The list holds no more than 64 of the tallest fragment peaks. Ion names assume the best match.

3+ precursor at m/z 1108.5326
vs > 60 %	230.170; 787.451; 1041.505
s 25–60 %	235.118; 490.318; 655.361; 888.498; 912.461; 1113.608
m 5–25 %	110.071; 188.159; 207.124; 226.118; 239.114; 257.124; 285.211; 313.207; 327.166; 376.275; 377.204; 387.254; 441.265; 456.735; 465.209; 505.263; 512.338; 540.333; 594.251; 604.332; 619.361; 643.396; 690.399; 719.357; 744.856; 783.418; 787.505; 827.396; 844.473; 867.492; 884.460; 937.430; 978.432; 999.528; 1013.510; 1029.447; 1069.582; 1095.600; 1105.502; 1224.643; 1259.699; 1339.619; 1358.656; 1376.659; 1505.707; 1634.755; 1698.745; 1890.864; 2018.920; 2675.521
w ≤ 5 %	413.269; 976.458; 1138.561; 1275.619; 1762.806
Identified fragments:
imm(H): 110.07
intact tag: 230.17
internal PQT: 327.17
y1: 376.28
b1: 377.20
b2-CH4SO: 441.27
internal EPHT: 465.21
y2: 490.32
b2: 505.26
b3-CH4SO: 540.33
internal PHTEE: 594.25
b3: 604.33
y3: 619.36
b4-CH4SO: 655.36
y4: 690.40
b4: 719.36
b5-CH4SO: 783.42
y5: 787.45
y6: 888.50
b6-CH4SO: 912.46
b6: 976.46
y7-NH3: 999.53
b7-CH4SO: 1041.51
y8-H2O: 1095.60
b7: 1105.50
y8: 1113.61
b8-CH4SO: 1138.56
y9-NH3: 1224.64
b9-CH4SO: 1275.62
b9: 1339.62
b10-CH4SO: 1376.66
b11-CH4SO: 1505.71
b12-CH4SO: 1634.76
b12: 1698.75
b13-CH4SO: 1762.81
b14-CH4SO: 1890.86
b15-CH4SO: 2018.92
Best match: [+229.1629]-M[+15.9949]QVDQEEPHTEEQQQQPQTPAENK[+229.1629]
Conf.: 99%
Modified residues: a TMT 6/10/11-plex tag on the N-terminus, oxidation on M1 and a TMT 6/10/11-plex tag on K24
Elemental formula: C132[13C]8H221N37[15N]2O52S
Monoisotopic mass: 3322.5778 Da
Share of listed intensity explained: 74%
Bond coverage: 15 of 23
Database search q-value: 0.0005
From protein: Heat shock 70 kDa protein 4 (Hspa4, Q61316)
Species: Mus musculus

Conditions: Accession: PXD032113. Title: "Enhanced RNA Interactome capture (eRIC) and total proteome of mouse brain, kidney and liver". The sample was obtained from Mus musculus. Experimental condition: strain: C57BL/6J; genotype: wild type. Enzymatic digestion was performed using trypsin. The spectra were recorded on Orbitrap Fusion Lumos.